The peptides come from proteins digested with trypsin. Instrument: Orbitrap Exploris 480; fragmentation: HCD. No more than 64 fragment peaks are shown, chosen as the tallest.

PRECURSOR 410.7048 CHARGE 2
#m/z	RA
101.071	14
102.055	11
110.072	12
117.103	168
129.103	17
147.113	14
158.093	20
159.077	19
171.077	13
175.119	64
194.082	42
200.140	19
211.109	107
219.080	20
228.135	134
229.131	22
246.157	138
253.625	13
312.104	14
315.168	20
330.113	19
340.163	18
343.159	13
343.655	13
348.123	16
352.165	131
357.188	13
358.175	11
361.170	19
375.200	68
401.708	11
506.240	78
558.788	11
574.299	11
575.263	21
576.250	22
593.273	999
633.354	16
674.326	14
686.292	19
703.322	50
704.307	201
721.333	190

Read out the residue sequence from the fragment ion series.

With a charge of 2+, the precursor at m/z 410.7048 amounts to 819.395 Da as a neutral molecule.

Take water plus a proton (19.018) as the start and read the y series from the C-terminus:
y1 175.119: +156.101 = R
y2 246.157: +71.038 = A
y3 375.200: +129.043 = E
y4 506.240: +131.040 = M
y5 593.273: +87.033 = S
y6 721.333: +128.060 = Q
What remains between the final y ion and the whole peptide (MH+)? 99.07 = V

Start at 1.007 (a proton) and follow the b series from the N-terminus:
b2 228.135: +227.128 = possibly A + R, or L/I + N, or Q + V
b3 315.168: +87.033 = S

VQSMEAR is the matched peptide, and its calculated mass is 819.391 Da.

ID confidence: confident
Explained peaks:
- 101.07: imm. Q
- 102.06: imm. E
- 158.09: y1-17
- 175.12: y1
- 200.14: a2
- 211.11: b2-17
- 219.08: SM internal
- 228.14: b2
- 229.13: y2-17
- 246.16: y2
- 253.63: y4^2
- 315.17: b3
- 330.11: SME-18 internal
- 348.12: SME internal
- 352.17: y6-18^2
- 357.19: y3-18
- 358.18: y3-17
- 361.17: y6^2
- 375.20: y3
- 506.24: y4
- 575.26: y5-18
- 576.25: y5-17
- 593.27: y5
- 703.32: y6-18
- 704.31: y6-17
- 721.33: y6